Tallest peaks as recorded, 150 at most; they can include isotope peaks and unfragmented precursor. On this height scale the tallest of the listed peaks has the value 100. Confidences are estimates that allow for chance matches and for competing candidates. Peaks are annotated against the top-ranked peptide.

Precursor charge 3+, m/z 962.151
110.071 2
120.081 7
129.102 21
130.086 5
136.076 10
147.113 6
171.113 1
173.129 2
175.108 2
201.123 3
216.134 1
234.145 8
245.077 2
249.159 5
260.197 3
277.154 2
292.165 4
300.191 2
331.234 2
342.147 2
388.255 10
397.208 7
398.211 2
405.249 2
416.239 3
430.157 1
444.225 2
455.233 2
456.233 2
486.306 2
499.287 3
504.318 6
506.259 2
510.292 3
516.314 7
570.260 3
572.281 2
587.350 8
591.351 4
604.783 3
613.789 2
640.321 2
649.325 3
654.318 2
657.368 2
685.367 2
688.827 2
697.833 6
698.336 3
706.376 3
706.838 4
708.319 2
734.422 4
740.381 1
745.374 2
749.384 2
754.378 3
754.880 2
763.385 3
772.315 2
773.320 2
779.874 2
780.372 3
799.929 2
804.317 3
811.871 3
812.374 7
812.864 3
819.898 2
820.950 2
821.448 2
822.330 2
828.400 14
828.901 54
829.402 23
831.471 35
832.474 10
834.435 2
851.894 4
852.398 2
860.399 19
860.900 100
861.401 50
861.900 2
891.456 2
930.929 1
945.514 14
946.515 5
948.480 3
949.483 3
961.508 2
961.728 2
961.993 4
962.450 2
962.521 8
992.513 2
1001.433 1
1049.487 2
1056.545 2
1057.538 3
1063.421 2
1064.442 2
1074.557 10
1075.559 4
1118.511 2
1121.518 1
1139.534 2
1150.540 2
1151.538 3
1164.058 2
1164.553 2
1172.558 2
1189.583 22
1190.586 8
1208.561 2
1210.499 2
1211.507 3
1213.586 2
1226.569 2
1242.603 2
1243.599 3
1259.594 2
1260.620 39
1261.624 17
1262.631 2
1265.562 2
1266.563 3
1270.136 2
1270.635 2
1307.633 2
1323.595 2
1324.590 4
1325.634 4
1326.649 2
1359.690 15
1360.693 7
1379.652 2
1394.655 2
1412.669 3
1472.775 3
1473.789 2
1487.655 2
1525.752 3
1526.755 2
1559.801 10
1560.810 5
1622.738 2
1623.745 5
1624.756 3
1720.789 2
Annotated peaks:
  147.113 y1
  260.197 y2
  331.234 y3
  388.255 y4
  516.314 y5
  587.350 y6
  734.422 y7
  831.471 y8
  416.239 y8²⁺
  945.514 y9
  1074.557 y10
  1189.583 y11
  1260.620 y12
  1359.690 y13
  1472.775 y14
  1559.801 y15
  277.154 b2
  405.249 b3
  504.318 b4
  591.351 b5
  706.376 b6
  834.435 b8
  891.456 b9
  1139.534 b11
  1226.569 b12
  613.789 b12²⁺
  1325.634 b13
  1412.669 b14
  706.838 b14²⁺
  1525.752 b15
  129.102 y1-H2O
  130.086 y1-NH3
  499.287 y5-NH3
  1056.545 y10-H2O
  1057.538 y10-NH3
  1172.558 y11-NH3
  1242.603 y12-H2O
  1243.599 y12-NH3
  486.306 b4-H2O
  1121.518 b11-H2O
  1208.561 b12-H2O
  604.783 b12-H2O²⁺
  1307.633 b13-H2O
  654.318 b13-H2O²⁺
  1394.655 b14-H2O
  697.833 b14-H2O²⁺
  754.378 b15-H2O²⁺
  249.159 a2
  171.113 internal-VA
  173.129 internal-SL-CO
  201.123 internal-SL
  245.077 internal-DE
  292.165 internal-YK
  300.191 internal-VSL
  430.157 internal-ADEN
  444.225 internal-PFAQ
  572.281 internal-PFAQGA
  120.081 imm. F
  136.076 imm. Y
  698.336 b14-H2O²⁺ iso1
  754.880 b15-H2O²⁺ iso1
  832.474 y8 iso1
  946.515 y9 iso1
  1075.559 y10 iso1
  1190.586 y11 iso1
  1261.624 y12 iso1
  1262.631 y12 iso2
  1360.693 y13 iso1
  1473.789 y14 iso1
  1526.755 b15 iso1
  1560.810 y15 iso1
Best hit: LYKVSN(deam)GAGTM(ox)SVSLVADENPFAQGALK
Confidence in the match: 98%
PTMs: deamidation on N6 and oxidation on M11 | Molecular formula: C126H202N32O43S | Calculated monoisotopic mass: 2883.4324 Da | Cleavages seen: 24 of 27 | Protein match: Gelsolin (GSN, P06396) | Species: Homo sapiens | Observed mass: 2883.431 Da

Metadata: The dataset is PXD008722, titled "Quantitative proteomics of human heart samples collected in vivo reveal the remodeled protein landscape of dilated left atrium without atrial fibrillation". Species of origin: Homo sapiens. Recorded for this sample: material: right atrium biopsy; clinical group: mitral valve regurgitation; fraction: 1. The digestion used trypsin. Which instrument and fragmentation? Q Exactive and HCD.